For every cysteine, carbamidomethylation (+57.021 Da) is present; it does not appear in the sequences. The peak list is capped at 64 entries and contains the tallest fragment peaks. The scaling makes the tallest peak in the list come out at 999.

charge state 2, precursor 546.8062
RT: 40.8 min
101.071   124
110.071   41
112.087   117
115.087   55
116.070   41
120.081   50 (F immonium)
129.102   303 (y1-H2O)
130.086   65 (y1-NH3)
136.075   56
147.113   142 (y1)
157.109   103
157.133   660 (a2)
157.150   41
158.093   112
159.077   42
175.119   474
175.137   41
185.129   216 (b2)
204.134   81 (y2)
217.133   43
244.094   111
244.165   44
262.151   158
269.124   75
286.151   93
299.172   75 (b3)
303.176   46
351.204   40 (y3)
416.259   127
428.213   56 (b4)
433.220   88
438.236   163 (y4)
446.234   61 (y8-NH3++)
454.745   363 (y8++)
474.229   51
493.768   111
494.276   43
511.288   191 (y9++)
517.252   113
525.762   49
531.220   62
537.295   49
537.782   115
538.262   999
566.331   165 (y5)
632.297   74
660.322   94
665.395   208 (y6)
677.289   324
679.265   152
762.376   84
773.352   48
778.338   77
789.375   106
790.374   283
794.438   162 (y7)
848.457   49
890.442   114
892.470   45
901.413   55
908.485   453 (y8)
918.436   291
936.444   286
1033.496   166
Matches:
* ALNEVKSFGK [very high]
Modifications: none
Chemical formula: C49H81N13O15
Intensity explained: 37%
Bonds covered: 9 of 9
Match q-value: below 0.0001
Order taken from the database: none
Likely also present: RFEDELQR [z=2] - 175.119 -> y1; 303.176 -> y2; 416.259 -> y3; 433.220 -> b3; 677.289 -> b5; 789.375 -> y6; 790.374 -> b6; 918.436 -> b7; 936.444 -> y7

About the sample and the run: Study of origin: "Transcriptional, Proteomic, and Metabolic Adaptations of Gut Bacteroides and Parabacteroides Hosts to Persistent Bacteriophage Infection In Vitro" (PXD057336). For digestion, trypsin was used. The instrument was Orbitrap Exploris 480, and the fragmentation method was HCD.